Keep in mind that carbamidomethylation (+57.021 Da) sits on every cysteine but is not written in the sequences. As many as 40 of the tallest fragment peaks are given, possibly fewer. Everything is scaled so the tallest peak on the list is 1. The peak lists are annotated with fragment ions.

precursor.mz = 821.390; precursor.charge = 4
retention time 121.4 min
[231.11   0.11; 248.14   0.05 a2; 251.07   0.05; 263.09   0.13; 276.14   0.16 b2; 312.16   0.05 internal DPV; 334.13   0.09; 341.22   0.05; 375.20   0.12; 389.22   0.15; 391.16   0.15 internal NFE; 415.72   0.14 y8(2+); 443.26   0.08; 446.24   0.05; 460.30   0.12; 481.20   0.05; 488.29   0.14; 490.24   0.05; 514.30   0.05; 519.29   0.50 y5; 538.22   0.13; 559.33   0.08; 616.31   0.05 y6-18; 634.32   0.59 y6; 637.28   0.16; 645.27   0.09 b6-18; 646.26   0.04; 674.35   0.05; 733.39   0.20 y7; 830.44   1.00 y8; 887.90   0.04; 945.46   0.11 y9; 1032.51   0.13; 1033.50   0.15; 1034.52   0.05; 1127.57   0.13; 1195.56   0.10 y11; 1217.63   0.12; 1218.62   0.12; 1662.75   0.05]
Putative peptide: QFSANDKVYTVEKADNFEYSDPVDGSISR with an M+1 precursor
Probability: 0.90
Modified residues: none
Calculated mass: 3280.5160 Da
Intensity explained: 56%
Backbone bonds with an ion: 7 of 28
Source protein: Phosphoglucomutase-1 (PGM1, P36871)
Organism: Homo sapiens
Observed mass: 3281.531 Da (M+1 peak)
Order taken from the database: Q1-F2, S3-E18, Y19-S20, G25-R29

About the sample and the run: Sample source (organism): Homo sapiens. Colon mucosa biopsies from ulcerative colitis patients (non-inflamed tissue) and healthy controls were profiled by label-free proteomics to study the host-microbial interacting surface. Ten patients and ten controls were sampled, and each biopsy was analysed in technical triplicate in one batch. The sample: material: colon mucosa biopsy (sigmoid); clinical group: ulcerative colitis (non-inflamed tissue); method: nanoLC C18, Q Exactive Plus, positive DDA, label-free. Proteolytic enzyme: trypsin. The fragments were produced by HCD.